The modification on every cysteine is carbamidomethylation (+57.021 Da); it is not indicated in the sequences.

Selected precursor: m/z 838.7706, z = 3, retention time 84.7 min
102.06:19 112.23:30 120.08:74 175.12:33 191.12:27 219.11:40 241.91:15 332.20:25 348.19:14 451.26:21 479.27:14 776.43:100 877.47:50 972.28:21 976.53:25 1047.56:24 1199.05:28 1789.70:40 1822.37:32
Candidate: AFLFLANGFEEVEAVTPIDYLR
Probability correct: 0.90
Modified residues: none; Calculated monoisotopic mass: 2513.2842 Da; Precursor mass error: +2.3 ppm; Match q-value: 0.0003
Fragment assignments: y6 at 776.43, immonium F at 120.08, y7 at 877.47, b2 at 219.11, y1 at 175.12, a2 at 191.12, b3 at 332.20, y3 at 451.26, immonium E at 102.06, b4 at 479.27

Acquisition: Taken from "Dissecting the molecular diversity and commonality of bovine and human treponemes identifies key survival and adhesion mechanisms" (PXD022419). Sample conditions: organism: Treponema pedis; material: cell pellet. The protease used was trypsin. The instrument used was Q Exactive.